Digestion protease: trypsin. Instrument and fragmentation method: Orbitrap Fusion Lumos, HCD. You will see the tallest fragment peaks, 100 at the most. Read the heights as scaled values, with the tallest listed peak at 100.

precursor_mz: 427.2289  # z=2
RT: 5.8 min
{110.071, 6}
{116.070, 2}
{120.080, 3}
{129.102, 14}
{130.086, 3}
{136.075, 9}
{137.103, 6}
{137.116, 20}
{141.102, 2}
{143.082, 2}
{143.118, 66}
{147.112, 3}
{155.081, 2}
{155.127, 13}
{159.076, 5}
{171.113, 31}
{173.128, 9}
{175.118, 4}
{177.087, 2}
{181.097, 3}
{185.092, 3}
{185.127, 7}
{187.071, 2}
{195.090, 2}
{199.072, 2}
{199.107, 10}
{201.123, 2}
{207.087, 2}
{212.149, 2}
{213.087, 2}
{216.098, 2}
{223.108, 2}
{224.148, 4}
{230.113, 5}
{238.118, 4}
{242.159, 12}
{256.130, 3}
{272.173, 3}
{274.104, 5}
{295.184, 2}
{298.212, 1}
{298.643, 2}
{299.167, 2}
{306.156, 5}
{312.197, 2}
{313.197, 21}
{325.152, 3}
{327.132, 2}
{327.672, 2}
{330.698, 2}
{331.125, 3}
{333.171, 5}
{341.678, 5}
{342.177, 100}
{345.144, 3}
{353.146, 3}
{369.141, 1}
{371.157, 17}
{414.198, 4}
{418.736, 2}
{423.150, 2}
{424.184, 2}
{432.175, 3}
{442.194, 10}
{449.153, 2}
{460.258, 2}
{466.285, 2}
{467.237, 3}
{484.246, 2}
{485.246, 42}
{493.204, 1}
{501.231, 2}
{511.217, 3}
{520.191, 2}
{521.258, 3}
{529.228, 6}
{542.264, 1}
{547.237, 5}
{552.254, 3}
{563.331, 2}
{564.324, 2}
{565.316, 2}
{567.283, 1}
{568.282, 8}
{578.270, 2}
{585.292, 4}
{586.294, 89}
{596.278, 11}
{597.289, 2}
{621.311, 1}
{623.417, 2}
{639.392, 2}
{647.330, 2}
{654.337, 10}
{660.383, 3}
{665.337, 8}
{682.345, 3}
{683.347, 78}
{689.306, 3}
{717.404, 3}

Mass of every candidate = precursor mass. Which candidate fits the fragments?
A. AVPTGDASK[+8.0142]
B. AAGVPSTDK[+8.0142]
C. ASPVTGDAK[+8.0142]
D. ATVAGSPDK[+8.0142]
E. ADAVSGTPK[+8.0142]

AVPTGDASK[+8.0142], listed as A.

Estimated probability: 99%
What each peak is:
342.177,y7²⁺
586.294,y6
683.347,y7
143.118,a2
485.246,y5
171.113,b2
313.197,y3
137.116,y1-H2O
371.157,internal PTGD
155.127,y1
242.159,y2
199.107,internal PT
442.194,internal PTGDA
665.337,y7-H2O
568.282,y6-H2O
529.228,internal PTGDAS
274.104,internal TGD
333.171,y7-H2O²⁺
159.076,internal TG
238.118,internal PTG-H2O
224.148,y2-H2O
345.144,internal TGDA
181.097,internal PT-H2O
467.237,y5-H2O
256.130,internal PTG
331.125,internal GDAS
295.184,y3-H2O
187.071,internal DA